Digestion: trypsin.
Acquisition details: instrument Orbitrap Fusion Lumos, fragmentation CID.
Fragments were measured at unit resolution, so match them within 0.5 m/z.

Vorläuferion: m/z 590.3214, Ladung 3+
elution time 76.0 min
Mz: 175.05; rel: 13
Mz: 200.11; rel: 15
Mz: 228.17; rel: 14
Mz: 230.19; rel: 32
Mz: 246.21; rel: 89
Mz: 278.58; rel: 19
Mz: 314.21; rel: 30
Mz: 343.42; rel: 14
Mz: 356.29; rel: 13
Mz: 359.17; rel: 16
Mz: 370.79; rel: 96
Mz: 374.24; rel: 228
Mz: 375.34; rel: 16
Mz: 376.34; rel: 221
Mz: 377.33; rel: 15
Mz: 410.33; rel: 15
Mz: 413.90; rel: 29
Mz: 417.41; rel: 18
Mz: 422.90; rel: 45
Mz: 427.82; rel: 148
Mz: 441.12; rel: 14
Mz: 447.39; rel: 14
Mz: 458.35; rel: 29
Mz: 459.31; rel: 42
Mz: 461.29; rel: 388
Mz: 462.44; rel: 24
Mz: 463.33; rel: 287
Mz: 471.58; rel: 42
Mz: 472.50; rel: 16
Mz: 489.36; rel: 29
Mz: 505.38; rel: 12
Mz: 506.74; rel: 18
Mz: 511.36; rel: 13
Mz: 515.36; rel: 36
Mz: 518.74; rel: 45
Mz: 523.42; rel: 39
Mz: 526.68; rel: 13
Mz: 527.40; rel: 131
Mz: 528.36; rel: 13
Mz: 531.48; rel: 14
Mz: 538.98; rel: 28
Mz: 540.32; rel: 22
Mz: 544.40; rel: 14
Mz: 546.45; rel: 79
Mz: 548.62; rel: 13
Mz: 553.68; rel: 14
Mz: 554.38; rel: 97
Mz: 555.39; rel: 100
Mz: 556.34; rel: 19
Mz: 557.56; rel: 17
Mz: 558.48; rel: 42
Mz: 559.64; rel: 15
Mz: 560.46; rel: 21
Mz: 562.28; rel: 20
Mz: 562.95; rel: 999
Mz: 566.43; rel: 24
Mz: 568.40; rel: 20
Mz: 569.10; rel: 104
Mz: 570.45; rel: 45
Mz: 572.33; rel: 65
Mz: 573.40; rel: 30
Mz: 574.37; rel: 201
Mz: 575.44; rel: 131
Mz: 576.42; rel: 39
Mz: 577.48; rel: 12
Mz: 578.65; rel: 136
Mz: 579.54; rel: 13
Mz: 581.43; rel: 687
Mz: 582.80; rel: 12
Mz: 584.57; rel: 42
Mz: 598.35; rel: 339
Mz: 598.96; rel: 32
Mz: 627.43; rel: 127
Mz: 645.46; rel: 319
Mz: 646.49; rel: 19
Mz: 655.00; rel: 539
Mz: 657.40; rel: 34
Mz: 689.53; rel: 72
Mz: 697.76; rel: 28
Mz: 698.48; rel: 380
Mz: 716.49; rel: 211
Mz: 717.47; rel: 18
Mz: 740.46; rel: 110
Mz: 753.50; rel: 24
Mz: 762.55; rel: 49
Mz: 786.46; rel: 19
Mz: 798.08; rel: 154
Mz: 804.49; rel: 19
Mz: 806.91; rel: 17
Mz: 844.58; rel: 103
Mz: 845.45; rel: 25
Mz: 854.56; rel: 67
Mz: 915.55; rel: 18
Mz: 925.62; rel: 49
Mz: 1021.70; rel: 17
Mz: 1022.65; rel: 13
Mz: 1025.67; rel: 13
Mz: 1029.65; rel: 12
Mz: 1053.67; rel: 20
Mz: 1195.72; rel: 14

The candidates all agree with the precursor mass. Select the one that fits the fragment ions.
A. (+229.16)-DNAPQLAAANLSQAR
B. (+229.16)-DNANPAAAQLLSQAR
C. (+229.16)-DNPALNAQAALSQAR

Choice C ((+229.16)-DNPALNAQAALSQAR). b and y ions matched to peaks: 8 for A, 8 for B and 22 for C.

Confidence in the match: firm, 99%
Fragment matches: 562.95 = b9^2 | 655.00 = b11^2 | 461.29 = y4 | 698.48 = b12^2 | 598.35 = b10^2 | 645.46 = y6 | 463.33 = b7^2 | 374.24 = y3 | 716.49 = y7 | 574.37 = y5 | 798.08 = b14^2 | 427.82 = b6^2 | 527.40 = b8^2 | 627.43 = b4 or y6-18 | 740.46 = b5 | 844.58 = y8 | 370.79 = b5^2 | 246.21 = y2 | 689.53 = b12-18^2 | 854.56 = b6 | 762.55 = b13^2 | 925.62 = b7 | 422.90 = y8^2 | 459.31 = b2 | 515.36 = y10^2 | 458.35 = y9^2 | 413.90 = y8-18^2 | 845.45 = y8+i | 462.44 = y4+i | 753.50 = b13-18^2 | 1053.67 = b8 | 646.49 = y6+i | 717.47 = y7+i | 375.34 = y3+i